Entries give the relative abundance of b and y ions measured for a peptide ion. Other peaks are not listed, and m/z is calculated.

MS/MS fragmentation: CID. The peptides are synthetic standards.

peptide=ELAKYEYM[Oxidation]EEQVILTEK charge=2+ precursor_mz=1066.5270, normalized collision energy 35
314.1711 <47> "b3"
377.2031 <389> "y3"
442.2660 <103> "b4"
480.2740 <32> "y8^2"
490.2871 <815> "y4"
544.7953 <34> "y9^2"
587.2603 <394> "b9^2"
603.3712 <475> "y5"
605.3293 <360> "b5"
618.3130 <24> "y10^2"
702.4396 <271> "y6"
715.8109 <103> "b11^2"
734.3719 <478> "b6"
764.3660 <93> "y12^2"
765.3450 <356> "b12^2"
821.8871 <88> "b13^2"
830.4982 <300> "y7"
845.8976 <71> "y13^2"
878.4291 <322> "b14^2"
897.4352 <342> "b7"
909.9451 <999> "y14^2"
928.9529 <66> "b15^2"
945.4637 <888> "y15^2"
959.5408 <532> "y8"
993.4742 <178> "b16^2"
1002.0057 <391> "y16^2"
1044.4707 <848> "b8"
1088.5834 <398> "y9"
1173.5133 <220> "b9"
1235.6188 <390> "y10"
1302.5558 <219> "b10"
1398.6821 <993> "y11"
1430.6144 <178> "b11"
1527.7247 <900> "y12"
1529.6829 <542> "b12"
1642.7668 <528> "b13"
1690.7881 <923> "y13"
1755.8510 <354> "b14"
1856.8987 <91> "b15"
1889.9202 <14> "y15"
1985.9413 <58> "b16"

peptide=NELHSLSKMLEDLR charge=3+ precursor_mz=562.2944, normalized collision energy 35
175.1190 <25> "y1"
202.1186 <1> "y3^2"
244.0928 <77> "b2"
288.2030 <754> "y2"
291.1375 <1> "b5^2"
323.1819 <13> "y5^2"
357.1768 <70> "b3"
388.7022 <34> "y6^2"
391.1956 <3> "b7^2"
403.2299 <44> "y3"
452.7497 <22> "y7^2"
455.2431 <40> "b8^2"
494.2358 <63> "b4"
496.2657 <45> "y8^2"
520.7633 <61> "b9^2"
532.2725 <158> "y4"
552.8077 <79> "y9^2"
577.3054 <68> "b10^2"
581.2678 <26> "b5"
596.3237 <177> "y10^2"
641.8267 <41> "b11^2"
645.3566 <195> "y5"
664.8532 <366> "y11^2"
694.3519 <48> "b6"
699.3401 <999> "b12^2"
721.3952 <490> "y12^2"
755.8821 <9> "b13^2"
776.3971 <131> "y6"
781.3839 <72> "b7"
785.9165 <33> "y13^2"
904.4921 <34> "y7"
909.4789 <45> "b8"
991.5241 <12> "y8"
1040.5193 <10> "b9"
1104.6082 <6> "y9"
1153.6034 <1> "b10"
1191.6401 <10> "y10"

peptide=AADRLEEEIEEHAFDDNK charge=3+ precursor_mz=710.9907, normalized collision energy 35
246.1084 <15> "y4^2"
258.1085 <33> "b3"
261.1557 <187> "y2"
264.1505 <8> "b5^2"
319.6426 <10> "y5^2"
328.6718 <8> "b6^2"
355.1612 <31> "y6^2"
376.1827 <94> "y3"
393.1931 <4> "b7^2"
414.2096 <39> "b4"
423.6907 <46> "y7^2"
457.7143 <37> "b8^2"
488.2120 <65> "y8^2"
491.2096 <55> "y4"
514.2563 <56> "b9^2"
527.2936 <48> "b5"
552.7333 <34> "y9^2"
609.2753 <89> "y10^2"
638.2780 <169> "y5"
643.2990 <48> "b11^2"
656.3362 <110> "b6"
673.7966 <142> "y11^2"
738.3179 <29> "y12^2"
747.3470 <202> "b13^2"
785.3788 <101> "b7"
820.8812 <82> "b14^2"
846.3741 <81> "y7"
859.3812 <27> "y14^2"
878.3947 <325> "b15^2"
914.4214 <200> "b8"
935.9081 <999> "b16^2"
975.4166 <35> "y8"
992.9296 <132> "b17^2"
1027.5055 <97> "b9"
1030.4637 <19> "y17^2"
1104.4592 <41> "y9"
1156.5481 <102> "b10"
1217.5433 <11> "y10"
1285.5907 <89> "b11"
1422.6495 <3> "b12"

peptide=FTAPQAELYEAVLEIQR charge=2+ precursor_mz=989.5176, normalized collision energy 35
303.1775 <35> "y2"
320.1605 <1> "b3"
416.2616 <128> "y3"
417.2133 <13> "b4"
479.2718 <1> "y8^2"
545.2719 <254> "b5"
545.3042 <254> "y4"
616.3090 <31> "b6"
617.3455 <11> "y10^2"
658.3882 <388> "y5"
681.8668 <3> "y11^2"
717.3854 <5> "y12^2"
745.3515 <42> "b7"
757.4567 <192> "y6"
781.4147 <7> "y13^2"
828.4938 <179> "y7"
829.9410 <999> "y14^2"
858.4356 <98> "b8"
865.4596 <203> "y15^2"
915.9835 <27> "y16^2"
957.5364 <271> "y8"
1021.4989 <35> "b9"
1120.5997 <327> "y9"
1150.5415 <47> "b10"
1221.5786 <57> "b11"
1233.6837 <181> "y10"
1320.6471 <85> "b12"
1362.7263 <134> "y11"
1433.7311 <154> "b13"
1433.7634 <154> "y12"
1561.8220 <12> "y13"
1562.7737 <55> "b14"
1658.8748 <58> "y14"
1675.8578 <18> "b15"
1729.9119 <6> "y15"
1803.9164 <16> "b16"
1830.9596 <1> "y16"

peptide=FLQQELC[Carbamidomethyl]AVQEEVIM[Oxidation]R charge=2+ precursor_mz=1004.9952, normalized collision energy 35
322.1544 <67> "y2"
389.2183 <34> "b3"
435.2384 <239> "y3"
510.2632 <4> "y8^2"
517.2769 <33> "b4"
534.3068 <172> "y4"
625.7970 <9> "y10^2"
646.3195 <130> "b5"
663.3494 <193> "y5"
682.3391 <14> "y11^2"
746.8604 <31> "y12^2"
759.4036 <166> "b6"
792.3920 <380> "y6"
810.8896 <71> "y13^2"
874.9189 <200> "y14^2"
919.4342 <156> "b7"
920.4506 <999> "y7"
931.4609 <34> "y15^2"
990.4713 <174> "b8"
1019.5190 <319> "y8"
1089.5398 <539> "b9"
1090.5562 <678> "y9"
1217.5983 <136> "b10"
1250.5868 <735> "y10"
1346.6409 <126> "b11"
1363.6708 <366> "y11"
1475.6835 <142> "b12"
1492.7134 <145> "y12"
1574.7520 <232> "b13"
1620.7720 <85> "y13"
1687.8359 <115> "b14"
1748.8306 <5> "y14"
1834.8713 <53> "b15"
1861.9147 <1> "y15"